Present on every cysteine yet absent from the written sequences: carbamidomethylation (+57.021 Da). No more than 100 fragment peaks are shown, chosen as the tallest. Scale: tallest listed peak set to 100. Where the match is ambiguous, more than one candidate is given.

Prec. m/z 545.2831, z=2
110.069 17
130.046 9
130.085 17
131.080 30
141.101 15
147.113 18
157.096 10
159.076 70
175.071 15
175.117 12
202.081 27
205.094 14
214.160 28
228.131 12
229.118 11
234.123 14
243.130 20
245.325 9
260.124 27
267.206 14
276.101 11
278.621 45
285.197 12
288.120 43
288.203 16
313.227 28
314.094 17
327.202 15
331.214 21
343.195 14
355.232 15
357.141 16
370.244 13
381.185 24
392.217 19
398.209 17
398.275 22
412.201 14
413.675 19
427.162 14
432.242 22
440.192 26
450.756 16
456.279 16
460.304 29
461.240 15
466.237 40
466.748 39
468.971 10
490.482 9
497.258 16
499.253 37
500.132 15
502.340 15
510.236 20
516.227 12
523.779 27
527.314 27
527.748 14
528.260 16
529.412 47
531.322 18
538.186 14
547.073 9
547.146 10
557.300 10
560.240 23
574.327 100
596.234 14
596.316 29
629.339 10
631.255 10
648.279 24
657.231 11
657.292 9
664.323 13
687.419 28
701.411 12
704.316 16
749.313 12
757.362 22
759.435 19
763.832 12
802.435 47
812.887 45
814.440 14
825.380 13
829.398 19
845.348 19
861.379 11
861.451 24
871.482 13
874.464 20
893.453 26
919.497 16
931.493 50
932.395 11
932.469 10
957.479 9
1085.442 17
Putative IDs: {"SAEDLDK(+43.01)LR": "high"}
Modified residues: carbamylation on K7 | Molecular formula: C44H76N14O18 | Calculated monoisotopic mass: 1088.5462 Da | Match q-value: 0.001 | Precursor neutral mass: 1088.552 Da | Stretches of unproven order: S1-A2
Matched peaks: y4 574.33, b2 159.08, y7 931.49, y6 802.44, b3 288.12, y7++ 466.24, a2 131.08, y5 687.42, a3 260.12, y2 288.20, b5 516.23, y1 175.12, b6 631.26, y4-NH3 557.30

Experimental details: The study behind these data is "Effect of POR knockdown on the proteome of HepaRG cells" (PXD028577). organism=Homo sapiens. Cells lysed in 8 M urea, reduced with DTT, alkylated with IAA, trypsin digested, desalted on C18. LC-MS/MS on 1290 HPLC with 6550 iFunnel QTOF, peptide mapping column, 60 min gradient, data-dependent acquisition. Sample conditions: strain: HepaRG; material: differentiated HepaRG cells. Enzyme: trypsin. Spectra from 6550 iFunnel Q-TOF LC/MS.